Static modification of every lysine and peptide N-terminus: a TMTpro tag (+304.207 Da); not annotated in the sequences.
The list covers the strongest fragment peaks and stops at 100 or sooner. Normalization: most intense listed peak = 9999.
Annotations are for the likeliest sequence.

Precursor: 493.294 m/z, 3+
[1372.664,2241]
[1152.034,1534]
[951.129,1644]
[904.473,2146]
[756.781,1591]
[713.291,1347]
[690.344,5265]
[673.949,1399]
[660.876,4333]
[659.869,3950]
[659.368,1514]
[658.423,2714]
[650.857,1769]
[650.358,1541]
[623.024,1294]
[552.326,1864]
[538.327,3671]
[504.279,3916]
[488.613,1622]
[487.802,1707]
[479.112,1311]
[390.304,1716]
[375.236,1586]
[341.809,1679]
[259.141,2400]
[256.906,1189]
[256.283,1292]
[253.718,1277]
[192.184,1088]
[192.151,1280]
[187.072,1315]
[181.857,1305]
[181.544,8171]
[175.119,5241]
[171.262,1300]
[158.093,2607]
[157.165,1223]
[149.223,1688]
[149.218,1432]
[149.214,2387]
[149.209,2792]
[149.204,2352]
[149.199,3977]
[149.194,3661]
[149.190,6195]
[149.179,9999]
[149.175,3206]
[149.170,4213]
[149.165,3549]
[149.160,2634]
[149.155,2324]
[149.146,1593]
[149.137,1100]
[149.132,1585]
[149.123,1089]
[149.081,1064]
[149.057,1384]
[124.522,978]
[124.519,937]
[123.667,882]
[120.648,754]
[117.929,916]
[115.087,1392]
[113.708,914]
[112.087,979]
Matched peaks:
y1 +R 175.119
y3 +VT 375.236
y4 +E 504.279
y6 +GE 690.344
y8 +TL 904.473
b6++ 487.802
b7++ +E 552.326
y1-NH3 158.093
y2-NH3 259.141
b3-NH3 658.423
a1 390.304
imm(R-NH3) 112.087
Sequence: LRTLGEEVTR, probability 98%
Calculated monoisotopic mass: 1476.8585 Da | Bonds covered: 5 of 9 | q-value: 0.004 | Organism: Mus musculus

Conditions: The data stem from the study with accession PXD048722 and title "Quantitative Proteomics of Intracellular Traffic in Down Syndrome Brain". Species of origin: Mus musculus. The sample: strain: Ts65Dn x B6C3F1 offspring; material: cerebral cortex synaptic fraction; extract: Triton-insoluble synaptic fraction. Proteins were digested with trypsin. Instrument of acquisition: Orbitrap Fusion.